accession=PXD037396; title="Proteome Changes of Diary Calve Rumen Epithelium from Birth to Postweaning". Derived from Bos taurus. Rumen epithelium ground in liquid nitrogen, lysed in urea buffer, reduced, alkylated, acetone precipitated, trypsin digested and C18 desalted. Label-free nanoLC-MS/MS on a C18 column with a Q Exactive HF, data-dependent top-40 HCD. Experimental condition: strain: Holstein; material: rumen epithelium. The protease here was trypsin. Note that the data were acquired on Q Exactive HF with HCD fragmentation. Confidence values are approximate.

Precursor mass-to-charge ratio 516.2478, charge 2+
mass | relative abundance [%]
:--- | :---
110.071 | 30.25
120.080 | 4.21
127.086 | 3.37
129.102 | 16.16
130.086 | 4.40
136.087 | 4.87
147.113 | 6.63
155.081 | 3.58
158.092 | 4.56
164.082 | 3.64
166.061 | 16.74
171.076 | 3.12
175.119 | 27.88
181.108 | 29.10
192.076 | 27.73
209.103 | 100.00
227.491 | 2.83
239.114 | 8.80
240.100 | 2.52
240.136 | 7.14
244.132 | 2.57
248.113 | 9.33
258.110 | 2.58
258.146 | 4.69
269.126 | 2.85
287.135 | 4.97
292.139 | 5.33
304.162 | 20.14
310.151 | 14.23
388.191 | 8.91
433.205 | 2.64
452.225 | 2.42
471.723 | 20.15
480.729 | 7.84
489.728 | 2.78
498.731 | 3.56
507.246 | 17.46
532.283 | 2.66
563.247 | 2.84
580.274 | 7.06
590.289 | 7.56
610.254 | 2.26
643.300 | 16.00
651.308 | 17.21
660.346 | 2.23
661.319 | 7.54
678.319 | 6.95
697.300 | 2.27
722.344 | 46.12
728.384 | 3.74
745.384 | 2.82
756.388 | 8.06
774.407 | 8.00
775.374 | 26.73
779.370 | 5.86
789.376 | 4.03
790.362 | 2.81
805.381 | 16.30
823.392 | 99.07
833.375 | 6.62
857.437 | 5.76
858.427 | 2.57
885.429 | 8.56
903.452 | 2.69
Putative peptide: AHTAAFEER
Chance of being right: 99%
Mods: none; Molecular formula: C44H66N14O15; Monoisotopic mass: 1030.4832 Da; Protein: Plectin (PLEC, A0A3Q1MRS3); Taxon: Bos taurus; Residues whose order the peaks leave open: none
Ions assigned: y1+ +R at 175.119, y2+ +E at 304.162, y3+ +E at 433.205, y4+ +F at 580.274, y5+ +A at 651.308, y6+ +A at 722.344, y7+ +T at 823.392, y8++ +H at 480.729, b2+ +AH at 209.103, b3+ +T at 310.151, b5+ +AA at 452.225, y1-NH3+ at 158.092, y2-NH3+ at 287.135, y4-NH3+ at 563.247, y7-H2O+ at 805.381, y8-H2O++ at 471.723, b3-H2O+ at 292.139, a2+ at 181.108, p-H2O++ at 507.246, HT internal at 239.114, Imm-H at 110.071, Imm-F at 120.080